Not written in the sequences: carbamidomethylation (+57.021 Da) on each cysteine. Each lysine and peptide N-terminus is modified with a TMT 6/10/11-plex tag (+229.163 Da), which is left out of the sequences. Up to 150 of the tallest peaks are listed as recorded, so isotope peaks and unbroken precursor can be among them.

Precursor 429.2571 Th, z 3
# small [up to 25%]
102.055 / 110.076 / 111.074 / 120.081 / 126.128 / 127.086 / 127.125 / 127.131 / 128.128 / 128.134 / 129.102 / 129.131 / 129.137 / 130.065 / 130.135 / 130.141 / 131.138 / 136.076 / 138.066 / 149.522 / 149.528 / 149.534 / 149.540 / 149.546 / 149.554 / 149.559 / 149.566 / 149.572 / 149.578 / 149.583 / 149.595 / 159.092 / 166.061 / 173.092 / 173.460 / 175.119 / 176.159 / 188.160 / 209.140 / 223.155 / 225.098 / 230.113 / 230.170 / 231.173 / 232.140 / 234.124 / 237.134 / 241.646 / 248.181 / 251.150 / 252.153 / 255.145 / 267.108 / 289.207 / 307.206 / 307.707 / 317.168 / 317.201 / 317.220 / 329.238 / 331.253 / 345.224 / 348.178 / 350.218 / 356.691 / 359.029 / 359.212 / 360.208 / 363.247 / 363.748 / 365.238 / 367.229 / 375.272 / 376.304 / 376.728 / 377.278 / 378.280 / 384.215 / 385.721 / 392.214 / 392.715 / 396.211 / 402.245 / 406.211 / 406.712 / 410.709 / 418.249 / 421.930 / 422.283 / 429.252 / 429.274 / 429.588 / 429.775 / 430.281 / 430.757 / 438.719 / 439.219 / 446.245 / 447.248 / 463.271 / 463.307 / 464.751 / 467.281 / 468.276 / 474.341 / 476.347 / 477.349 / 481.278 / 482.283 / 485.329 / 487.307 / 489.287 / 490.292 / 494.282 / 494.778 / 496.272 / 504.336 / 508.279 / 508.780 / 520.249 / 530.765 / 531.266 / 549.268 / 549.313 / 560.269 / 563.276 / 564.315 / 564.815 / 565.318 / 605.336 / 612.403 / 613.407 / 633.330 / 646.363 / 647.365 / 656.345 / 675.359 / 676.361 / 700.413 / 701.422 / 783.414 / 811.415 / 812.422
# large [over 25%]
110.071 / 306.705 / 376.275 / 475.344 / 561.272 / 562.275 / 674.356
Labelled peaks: 102.055 = imm(E); 110.071 = imm(H); 111.074 = imm(H) M+1; 126.128 = tag reporter; 127.125 = tag reporter; 127.131 = tag reporter; 128.128 = tag reporter; 128.134 = tag reporter; 129.131 = tag reporter; 129.137 = tag reporter; 130.135 = tag reporter; 130.141 = tag reporter; 131.138 = tag reporter; 209.140 = HV-CO internal; 223.155 = IH-CO internal; 230.170 = whole tag; 231.173 = whole tag M+1; 237.134 = HV internal; 251.150 = IH internal; 252.153 = IH internal M+1; 289.207 = a1; 306.705 = y3++; 307.206 = y3++ M+1; 307.707 = y3++ M+2; 317.201 = b1; 350.218 = IHV internal; 363.247 = y4++; 363.748 = y4++ M+1; 376.275 = y1; 377.278 = y1 M+1; 378.280 = y1 M+2; 406.211 = b5++; 406.712 = b5++ M+1; 418.249 = a2; 429.252 = precursor+++; 446.245 = b2; 447.248 = b2 M+1; 475.344 = y2; 476.347 = y2 M+1; 477.349 = y2 M+2; 561.272 = b3; 562.275 = b3 M+1; 563.276 = b3 M+2; 612.403 = y3; 613.407 = y3 M+1; 646.363 = a4; 647.365 = a4 M+1; 656.345 = b4-H2O; 674.356 = b4; 675.359 = b4 M+1; 676.361 = b4 M+2; 811.415 = b5; 812.422 = b5 M+1
Best match: SEDIHVK
Estimated probability: 0.98
Other contenders: none found
Molecular formula: C51[13C]8H98N12[15N]2O17
Calculated monoisotopic mass: 1284.7443 Da
Bonds covered: 6 of 6
Protein match: Intermembrane lipid transfer protein VPS13C (VPS13C, Q709C8)
Precursor neutral mass: 1284.749 Da
Order not shown by the fragments: none

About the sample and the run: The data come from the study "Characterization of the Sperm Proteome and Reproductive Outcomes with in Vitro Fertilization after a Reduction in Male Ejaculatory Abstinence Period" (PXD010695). The sample was obtained from Homo sapiens. Experimental condition: material: sperm from semen; clinical group: normal. Digestion of the proteins employed trypsin. Peptides were fragmented with HCD and the spectra were recorded on Orbitrap Fusion.